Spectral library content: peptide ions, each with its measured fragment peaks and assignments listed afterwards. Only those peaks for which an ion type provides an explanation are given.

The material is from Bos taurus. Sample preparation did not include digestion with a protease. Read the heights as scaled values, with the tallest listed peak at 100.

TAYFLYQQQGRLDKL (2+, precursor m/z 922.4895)
"1843.962","100" = prec
"1248.665","26" = y10
"1361.748","15" = y11
"1508.817","14" = y12
"1085.602","12" = y9
"1671.877","11" = y13
"336.154","9" = b3
"957.544","7" = y8
"136.075","6" = imm Y
"1584.774","6" = b13
"483.222","5" = b4
"701.428","4" = y6
"829.486","4" = y7
"596.306","4" = b5
"1068.578","3" = y9-NH3
"1231.645","3" = y10-NH3
"455.227","3" = a4
"260.196","3" = y2
"568.310","2" = a5
"173.092","2" = b2
"1742.911","2" = y14
"578.295","2" = b5-H2O
"1356.666","2" = b11
"1491.789","2" = y12-NH3
"311.138","2" = internal YF
"940.517","2" = y8-NH3
"283.143","2" = internal YF-CO
"1344.722","2" = y11-NH3
"1469.750","2" = b12
"1230.654","2" = y10-H2O
"759.368","1" = b6
"424.222","1" = internal YFL
"145.097","1" = a2
"465.211","1" = b4-H2O
Posterior probability: 0.99

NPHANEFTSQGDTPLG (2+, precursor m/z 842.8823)
"1399.581","100" = b13
"286.175","92" = y3
"1381.571","43" = b13-H2O
"1298.535","27" = b12
"211.143","24" = internal PL
"183.149","21" = internal PL-CO
"1126.485","17" = b10
"911.397","15" = b8
"810.349","13" = b7
"387.222","11" = y4
"663.284","8" = b6
"998.431","8" = b9
"1108.475","8" = b10-H2O
"189.123","6" = y2
"1371.593","6" = a13
"1496.636","5" = b14
"1478.624","5" = b14-H2O
"1183.511","5" = b11
"893.394","4" = b8-H2O
"1280.516","4" = b12-H2O
"349.160","4" = b3
"452.186","3" = internal HANE
"541.256","3" = y6-H2O
"331.150","3" = b3-H2O
"420.198","3" = b4
"209.103","3" = internal HA
"484.240","3" = y5-H2O
"274.102","2" = internal GDT
"894.379","2" = b8-NH3
"534.242","2" = b5
"110.071","2" = imm H
"199.107","2" = internal TP
Posterior probability: 0.99